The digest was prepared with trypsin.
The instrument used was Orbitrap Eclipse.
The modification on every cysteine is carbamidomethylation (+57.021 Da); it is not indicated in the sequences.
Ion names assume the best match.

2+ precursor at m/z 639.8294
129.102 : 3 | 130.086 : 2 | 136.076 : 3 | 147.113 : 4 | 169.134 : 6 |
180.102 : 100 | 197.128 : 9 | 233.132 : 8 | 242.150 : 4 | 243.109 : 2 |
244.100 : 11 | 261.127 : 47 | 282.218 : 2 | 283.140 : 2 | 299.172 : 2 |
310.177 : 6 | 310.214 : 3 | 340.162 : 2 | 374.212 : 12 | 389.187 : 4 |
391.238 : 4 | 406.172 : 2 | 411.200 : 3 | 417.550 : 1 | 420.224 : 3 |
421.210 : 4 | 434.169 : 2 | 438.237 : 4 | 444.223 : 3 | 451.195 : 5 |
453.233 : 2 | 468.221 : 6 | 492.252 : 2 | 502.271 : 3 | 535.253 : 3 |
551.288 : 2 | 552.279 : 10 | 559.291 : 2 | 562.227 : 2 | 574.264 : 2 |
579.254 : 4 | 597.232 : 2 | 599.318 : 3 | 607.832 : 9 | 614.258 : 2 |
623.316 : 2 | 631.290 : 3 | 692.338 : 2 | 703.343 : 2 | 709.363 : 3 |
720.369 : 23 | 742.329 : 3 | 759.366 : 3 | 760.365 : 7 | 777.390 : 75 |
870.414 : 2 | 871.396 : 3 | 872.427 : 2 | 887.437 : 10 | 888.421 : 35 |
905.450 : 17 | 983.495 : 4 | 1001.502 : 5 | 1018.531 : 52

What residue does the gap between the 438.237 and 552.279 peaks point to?
They sit 114.042 apart, and that matches asparagine (N) (residue mass 114.043).

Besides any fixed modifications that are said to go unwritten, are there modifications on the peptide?
Yes. To report: oxidation on M2.

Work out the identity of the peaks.
147.113 -> y1; 310.177 -> y2; 438.237 -> y3; 552.279 -> y4; 623.316 -> y5; 720.369 -> y6; 777.390 -> y7; 905.450 -> y8; 453.233 -> y8^2; 1018.531 -> y9; 261.127 -> b2; 374.212 -> b3; 502.271 -> b4; 559.291 -> b5; 129.102 -> y1-H2O; 130.086 -> y1-NH3; 420.224 -> y3-H2O; 421.210 -> y3-NH3; 535.253 -> y4-NH3; 703.343 -> y6-NH3; 760.365 -> y7-NH3; 888.421 -> y8-NH3; 1001.502 -> y9-NH3; 197.128 -> b2-CH4SO; 310.214 -> b3-CH4SO; 233.132 -> a2; 607.832 -> precursor-CH4SO^2; 242.150 -> int(IQ); 243.109 -> int(NQ); 283.140 -> int(QGP); 299.172 -> int(IQG); 340.162 -> int(GPAN); 389.187 -> int(M(+15.99)IQ); 406.172 -> int(NQY); 411.200 -> int(PANQ); 574.264 -> int(PANQY); 136.076 -> immonium Y

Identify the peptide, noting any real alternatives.
LM(+15.99)IQGPANQYK
ID confidence: near certain
Not ruled out: -

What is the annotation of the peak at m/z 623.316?
m/z 623.316 is y5: the last 5 residues (ANQYK), charge 1+.

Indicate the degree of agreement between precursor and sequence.
The calculated value is m/z 639.8292, and the resulting error is +0.3 ppm.

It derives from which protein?
S-adenosylmethionine carrier 1 (KIW84_071365, A0A9D4ZUQ4, Pisum sativum), residues 249 to 259.

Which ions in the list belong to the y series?
y1, y2, y3, y4, y5, y6, y7, y8 and y9.